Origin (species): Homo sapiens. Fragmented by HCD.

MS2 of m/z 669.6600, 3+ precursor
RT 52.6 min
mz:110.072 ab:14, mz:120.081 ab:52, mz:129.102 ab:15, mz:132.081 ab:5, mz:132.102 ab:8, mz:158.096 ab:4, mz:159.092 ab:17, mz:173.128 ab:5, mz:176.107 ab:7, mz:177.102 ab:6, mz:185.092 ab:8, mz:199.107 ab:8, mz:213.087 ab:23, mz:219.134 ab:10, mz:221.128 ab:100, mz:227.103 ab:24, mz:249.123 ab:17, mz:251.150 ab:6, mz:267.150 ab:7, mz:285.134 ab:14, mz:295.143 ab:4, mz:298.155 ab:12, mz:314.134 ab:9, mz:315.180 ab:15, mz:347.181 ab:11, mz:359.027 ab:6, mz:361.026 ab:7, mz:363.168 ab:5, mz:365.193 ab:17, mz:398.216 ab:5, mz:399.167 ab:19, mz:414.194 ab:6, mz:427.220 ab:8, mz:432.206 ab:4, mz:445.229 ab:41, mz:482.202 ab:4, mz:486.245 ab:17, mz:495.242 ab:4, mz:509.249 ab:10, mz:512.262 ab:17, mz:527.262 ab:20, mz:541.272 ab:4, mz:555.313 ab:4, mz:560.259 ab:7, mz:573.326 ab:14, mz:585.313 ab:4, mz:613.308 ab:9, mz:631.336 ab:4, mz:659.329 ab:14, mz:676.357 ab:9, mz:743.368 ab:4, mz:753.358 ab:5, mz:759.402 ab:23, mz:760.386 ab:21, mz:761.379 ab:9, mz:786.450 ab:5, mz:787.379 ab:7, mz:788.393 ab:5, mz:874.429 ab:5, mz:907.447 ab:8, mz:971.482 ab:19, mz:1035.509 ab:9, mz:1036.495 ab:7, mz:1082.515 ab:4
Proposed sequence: TFNIHFFQ[Deamidated]PDWKPESL
P(correct): 80%
Other possibilities: TFNIHFFQPDWKPESL at M+1, 20%
The 1 Da shift has two readings: isotope or deamidation.
Source protein: Alpha-N-acetylgalactosaminide alpha-2,6-sialyltransferase 5 (ST6GALNAC5, Q9BVH7); Location: 310-325; Protein's organism: Homo sapiens; Observed mass: 2005.958 Da
Ions assigned under the best match:
mz:110.072 ab:14 (immonium H), mz:120.081 ab:52 (immonium F), mz:129.102 ab:15 (n/a), mz:132.081 ab:5 (n/a), mz:132.102 ab:8 (y1), mz:158.096 ab:4 (n/a), mz:159.092 ab:17 (immonium W), mz:173.128 ab:5 (n/a), mz:176.107 ab:7 (n/a), mz:177.102 ab:6 (n/a), mz:185.092 ab:8 (int PD-CO), mz:199.107 ab:8 (int Q[Deamidated]P-CO), mz:213.087 ab:23 (int PD), mz:219.134 ab:10 (y2), mz:221.128 ab:100 (a2), mz:227.103 ab:24 (int Q[Deamidated]P), mz:249.123 ab:17 (b2), mz:251.150 ab:6 (int IH), mz:267.150 ab:7 (int FF-CO), mz:285.134 ab:14 (int HF), mz:295.143 ab:4 (int FF), mz:298.155 ab:12 (b5-H2O^2+), mz:314.134 ab:9 (int PES), mz:315.180 ab:15 (int WK), mz:347.181 ab:11 (n/a), mz:359.027 ab:6 (n/a), mz:361.026 ab:7 (n/a), mz:363.168 ab:5 (b3), mz:365.193 ab:17 (int NIH), mz:398.216 ab:5 (int IHF), mz:399.167 ab:19 (int PDW), mz:414.194 ab:6 (n/a), mz:427.220 ab:8 (y4-H2O), mz:432.206 ab:4 (int HFF), mz:445.229 ab:41 (y4), mz:482.202 ab:4 (n/a), mz:486.245 ab:17 (y8^2+), mz:495.242 ab:4 (n/a), mz:509.249 ab:10 (n/a), mz:512.262 ab:17 (int FNIH), mz:527.262 ab:20 (int PDWK), mz:541.272 ab:4 (n/a), mz:555.313 ab:4 (y5-H2O), mz:560.259 ab:7 (n/a), mz:573.326 ab:14 (y5), mz:585.313 ab:4 (a5), mz:613.308 ab:9 (b5), mz:631.336 ab:4 (n/a), mz:659.329 ab:14 (n/a), mz:676.357 ab:9 (n/a), mz:743.368 ab:4 (n/a), mz:753.358 ab:5 (int PDWKPE), mz:759.402 ab:23 (y6), mz:760.386 ab:21 (n/a), mz:761.379 ab:9 (n/a), mz:786.450 ab:5 (n/a), mz:787.379 ab:7 (n/a), mz:788.393 ab:5 (n/a), mz:874.429 ab:5 (y7), mz:907.447 ab:8 (b7), mz:971.482 ab:19 (y8), mz:1035.509 ab:9 (n/a), mz:1036.495 ab:7 (b8), mz:1082.515 ab:4 (y9-H2O)